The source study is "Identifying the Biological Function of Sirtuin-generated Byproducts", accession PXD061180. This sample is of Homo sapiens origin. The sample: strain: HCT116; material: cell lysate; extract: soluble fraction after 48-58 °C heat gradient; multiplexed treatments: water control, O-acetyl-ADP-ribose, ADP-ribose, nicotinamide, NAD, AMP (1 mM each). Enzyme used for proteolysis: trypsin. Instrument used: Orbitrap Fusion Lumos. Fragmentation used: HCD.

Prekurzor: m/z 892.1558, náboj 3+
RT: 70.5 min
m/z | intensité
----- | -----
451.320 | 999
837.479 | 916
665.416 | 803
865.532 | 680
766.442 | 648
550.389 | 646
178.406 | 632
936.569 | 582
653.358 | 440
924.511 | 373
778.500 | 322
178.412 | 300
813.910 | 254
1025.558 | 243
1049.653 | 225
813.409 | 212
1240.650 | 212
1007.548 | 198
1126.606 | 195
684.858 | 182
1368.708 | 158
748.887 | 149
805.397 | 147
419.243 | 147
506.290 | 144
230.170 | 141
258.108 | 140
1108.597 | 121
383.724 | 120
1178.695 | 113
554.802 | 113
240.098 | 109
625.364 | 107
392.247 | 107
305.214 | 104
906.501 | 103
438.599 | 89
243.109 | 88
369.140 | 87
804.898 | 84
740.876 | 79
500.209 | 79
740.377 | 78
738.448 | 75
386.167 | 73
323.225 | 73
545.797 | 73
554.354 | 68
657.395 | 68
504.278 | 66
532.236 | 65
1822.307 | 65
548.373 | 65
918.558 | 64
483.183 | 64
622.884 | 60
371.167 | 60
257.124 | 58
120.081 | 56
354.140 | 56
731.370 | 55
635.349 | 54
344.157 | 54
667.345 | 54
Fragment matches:
F immonium: 120.081
internal QE-18: 240.098
internal NQ: 243.109
internal QQ: 257.124
internal QE: 258.108
cleaved tag: 305.214
internal TNQ: 344.157
internal NQQ: 371.167
internal QQE: 386.167
b1: 392.247
y1: 451.320
internal NQQE: 500.209
b2: 506.290
y2: 550.389
a3: 625.364
b3-18: 635.349
b3: 653.358
y3: 665.416
a4: 738.448
b4: 766.442
y4: 778.500
b5: 837.479
y5: 865.532
b6-18: 906.501
y6-18: 918.558
b6: 924.511
y6: 936.569
b7-18: 1007.548
b7: 1025.558
y7: 1049.653
b8-18: 1108.597
b8: 1126.606
y8: 1178.695
b9: 1240.650
b10: 1368.708
Rank 1: (+304.21)-SNFLASTTNQQEIASLDVK(+304.21)
Probability correct: 99%
Next best: none in contention
PTMs: a TMTpro tag on the N-terminus and a TMTpro tag on K19
Molecular formula: C104[13C]14H194N26[15N]4O39
Theoretical neutral mass: 2673.4471 Da
Precursor mass error: -0.6 ppm
Share of listed intensity explained: 72%
Bonds covered: 18 of 18
Residues the ladder does not order: none